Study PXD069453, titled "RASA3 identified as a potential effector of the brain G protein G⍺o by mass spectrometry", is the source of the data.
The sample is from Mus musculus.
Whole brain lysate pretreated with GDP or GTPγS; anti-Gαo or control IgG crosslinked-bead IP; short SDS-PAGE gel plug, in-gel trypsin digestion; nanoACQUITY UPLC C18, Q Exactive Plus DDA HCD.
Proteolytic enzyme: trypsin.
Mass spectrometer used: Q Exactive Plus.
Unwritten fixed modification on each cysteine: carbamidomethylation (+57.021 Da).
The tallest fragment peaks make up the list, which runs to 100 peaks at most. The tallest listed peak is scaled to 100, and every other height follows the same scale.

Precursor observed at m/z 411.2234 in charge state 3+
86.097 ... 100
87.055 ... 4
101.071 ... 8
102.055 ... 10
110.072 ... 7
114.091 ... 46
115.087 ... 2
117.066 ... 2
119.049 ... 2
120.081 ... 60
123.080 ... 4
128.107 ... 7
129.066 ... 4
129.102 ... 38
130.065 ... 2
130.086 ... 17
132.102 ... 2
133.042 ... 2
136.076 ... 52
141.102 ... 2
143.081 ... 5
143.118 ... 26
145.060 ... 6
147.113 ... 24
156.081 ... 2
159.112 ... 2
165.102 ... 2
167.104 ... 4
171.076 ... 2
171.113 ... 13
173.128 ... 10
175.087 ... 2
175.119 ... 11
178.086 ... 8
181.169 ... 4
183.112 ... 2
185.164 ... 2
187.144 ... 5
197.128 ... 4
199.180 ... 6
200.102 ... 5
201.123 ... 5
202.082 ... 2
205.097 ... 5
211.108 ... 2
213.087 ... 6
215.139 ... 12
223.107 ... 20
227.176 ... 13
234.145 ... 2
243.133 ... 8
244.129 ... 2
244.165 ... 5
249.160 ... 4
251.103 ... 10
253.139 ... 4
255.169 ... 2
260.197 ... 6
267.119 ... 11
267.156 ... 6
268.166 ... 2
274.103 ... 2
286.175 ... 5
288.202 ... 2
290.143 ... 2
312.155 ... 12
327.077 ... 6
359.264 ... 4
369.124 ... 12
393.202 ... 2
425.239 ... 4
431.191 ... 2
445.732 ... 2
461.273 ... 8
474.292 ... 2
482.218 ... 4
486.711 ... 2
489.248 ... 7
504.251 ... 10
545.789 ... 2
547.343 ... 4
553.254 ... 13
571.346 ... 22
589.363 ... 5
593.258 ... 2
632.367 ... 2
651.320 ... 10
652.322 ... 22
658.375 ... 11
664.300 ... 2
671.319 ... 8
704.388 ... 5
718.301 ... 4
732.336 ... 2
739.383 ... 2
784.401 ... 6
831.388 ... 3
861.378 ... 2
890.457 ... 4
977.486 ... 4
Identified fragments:
147.11,y1 +K
260.20,y2 +I
461.27,y4 +SN
589.36,y5 +K
704.39,y6 +D
890.46,y8 +GE
445.73,y8++
977.49,y9 +S
489.25,y9++
545.79,y10++ +L
255.17,b2 +[Acetyl]-VL
129.10,y1-H2O
130.09,y1-NH3
114.09,a1
227.18,a2
274.10,internal SGE
86.10,imm L/I
87.06,imm N
102.06,imm E
Potential peptides:
1. [Acetyl]-VLSGEDKSNIK (0.99)
Modifications: acetylation on the N-terminus | Formula: C52H90N14O20 | Monoisotopic mass: 1230.6456 Da | Precursor mass error: +2.3 ppm | Residues the ladder does not order: G4-E5, S8-N9